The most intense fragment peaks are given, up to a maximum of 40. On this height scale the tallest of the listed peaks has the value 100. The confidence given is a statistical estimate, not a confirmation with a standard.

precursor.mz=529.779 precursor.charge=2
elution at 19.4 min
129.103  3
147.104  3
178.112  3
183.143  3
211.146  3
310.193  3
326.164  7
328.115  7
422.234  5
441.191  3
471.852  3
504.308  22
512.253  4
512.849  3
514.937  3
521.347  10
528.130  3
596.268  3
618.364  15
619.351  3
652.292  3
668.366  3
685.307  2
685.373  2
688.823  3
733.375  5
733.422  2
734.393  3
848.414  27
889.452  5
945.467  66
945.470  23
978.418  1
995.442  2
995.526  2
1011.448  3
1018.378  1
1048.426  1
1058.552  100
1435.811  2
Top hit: LPDDPVAGFK
ID confidence: very strong, 99%
Peaks accounted for: 129.103 (y1-H2O), 211.146 (b2), 328.115 (PDD internal), 422.234 (y4), 441.191 (b4), 618.364 (y6), 733.375 (y7), 848.414 (y8), 945.467 (y9), 1058.552 (precursor)

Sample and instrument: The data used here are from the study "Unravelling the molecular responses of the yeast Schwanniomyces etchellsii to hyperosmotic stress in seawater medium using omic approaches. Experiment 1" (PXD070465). Sample conditions: organism: Schwanniomyces etchellsii; strain: CECT 11406; material: yeast cells. Enzyme: trypsin. Acquired on TripleTOF 6600+.